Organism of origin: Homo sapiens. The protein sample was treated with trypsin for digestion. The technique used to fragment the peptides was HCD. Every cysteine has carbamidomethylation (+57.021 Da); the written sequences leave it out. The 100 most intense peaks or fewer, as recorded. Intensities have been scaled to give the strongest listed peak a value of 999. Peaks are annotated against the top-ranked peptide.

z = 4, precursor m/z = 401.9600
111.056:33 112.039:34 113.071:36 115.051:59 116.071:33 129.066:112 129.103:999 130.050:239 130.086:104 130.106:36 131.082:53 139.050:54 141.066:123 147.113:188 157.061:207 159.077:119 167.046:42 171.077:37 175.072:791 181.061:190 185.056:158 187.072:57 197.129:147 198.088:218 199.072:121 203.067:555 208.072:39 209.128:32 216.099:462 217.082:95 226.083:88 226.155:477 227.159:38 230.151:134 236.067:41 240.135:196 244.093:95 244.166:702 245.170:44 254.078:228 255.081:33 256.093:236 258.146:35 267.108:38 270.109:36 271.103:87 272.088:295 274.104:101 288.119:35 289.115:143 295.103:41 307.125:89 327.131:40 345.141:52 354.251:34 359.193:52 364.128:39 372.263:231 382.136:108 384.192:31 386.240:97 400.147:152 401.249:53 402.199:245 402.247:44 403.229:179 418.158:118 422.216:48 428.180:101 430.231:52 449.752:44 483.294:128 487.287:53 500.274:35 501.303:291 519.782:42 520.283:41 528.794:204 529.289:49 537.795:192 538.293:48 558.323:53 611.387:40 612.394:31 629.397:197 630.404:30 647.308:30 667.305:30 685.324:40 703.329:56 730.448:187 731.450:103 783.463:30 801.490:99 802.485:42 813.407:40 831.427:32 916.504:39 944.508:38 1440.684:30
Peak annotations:
| m/z | ion |
|---|---|
| 129.103 | y1-18 |
| 130.086 | y1-17 |
| 130.106 | y1-18 13C |
| 131.082 | int GT-28 |
| 141.066 | int GT-18 |
| 147.113 | y1 |
| 159.077 | int GT |
| 175.072 | a2 |
| 185.056 | b2-18 |
| 187.072 | int DA |
| 198.088 | int SQ-18 |
| 199.072 | int TD-18 |
| 203.067 | b2 |
| 216.099 | int SQ |
| 217.082 | int TD |
| 226.155 | y2-18 |
| 227.159 | y2-18 13C |
| 230.151 | int TK |
| 240.135 | int KE-18 |
| 244.166 | y2 |
| 245.170 | y2 13C |
| 256.093 | int GTD-18 |
| 258.146 | int KE |
| 270.109 | int TDA-18 |
| 272.088 | b3-18 |
| 274.104 | int GTD |
| 288.119 | int TDA |
| 345.141 | int GTDA |
| 354.251 | y3-18 |
| 359.193 | int TKE |
| 372.263 | y3 |
| 386.240 | int KEK |
| 400.147 | b4-18 |
| 418.158 | b4 |
| 430.231 | int ATKE |
| 449.752 | y8-18^2+ |
| 483.294 | y4-18 |
| 487.287 | int TKEK |
| 500.274 | y9-18^2+ |
| 501.303 | y4 |
| 528.794 | y10-18^2+ |
| 537.795 | y10^2+ |
| 538.293 | y10^2+ 13C |
| 611.387 | y5-18 |
| 612.394 | y5-18 13C |
| 629.397 | y5 |
| 630.404 | y5 13C |
| 730.448 | y6 |
| 731.450 | y6 13C |
| 801.490 | y7 |
| 916.504 | y8 |
Proposed peptide: DSSQLGTDATKEKPK, 99%
Mods: none | Formula: C66H113N19O27 | Mass error: +3.5 ppm | Organism: Homo sapiens | Observed mass: 1603.811 Da | Order not fixed by the main ion series: D1-S2, S3-Q4, G6-T7